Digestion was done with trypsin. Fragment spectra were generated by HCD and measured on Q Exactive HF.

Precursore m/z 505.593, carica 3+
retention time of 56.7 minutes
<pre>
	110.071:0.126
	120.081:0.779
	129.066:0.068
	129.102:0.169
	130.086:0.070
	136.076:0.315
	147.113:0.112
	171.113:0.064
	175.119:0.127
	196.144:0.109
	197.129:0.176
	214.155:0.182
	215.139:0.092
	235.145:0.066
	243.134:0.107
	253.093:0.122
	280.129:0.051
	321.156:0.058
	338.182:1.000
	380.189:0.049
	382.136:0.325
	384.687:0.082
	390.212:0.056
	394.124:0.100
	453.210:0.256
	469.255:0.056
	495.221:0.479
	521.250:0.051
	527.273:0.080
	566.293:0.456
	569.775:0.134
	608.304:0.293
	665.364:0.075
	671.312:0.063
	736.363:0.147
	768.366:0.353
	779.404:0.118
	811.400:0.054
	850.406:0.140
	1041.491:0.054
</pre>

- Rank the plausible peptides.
  DHEIIQNVLDYR - very high

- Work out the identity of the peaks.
  338.182  y2
495.221  b4
566.293  y4
382.136  b3
136.076  imm. Y
608.304  b5
453.210  y3
736.363  b6
850.406  b7
175.119  y1
110.071  imm. H
253.093  b2
779.404  y6
243.134  internal EI
215.139  internal EI-CO
665.364  y5
321.156  y2-NH3

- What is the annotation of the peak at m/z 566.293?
  At m/z 566.293 the ion is y4, which denotes the last 4 residues (LDYR), charge 1+.

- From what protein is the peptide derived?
  DNA polymerase I (polA, A0A223V314, Maribacter cobaltidurans), residues 636 to 647.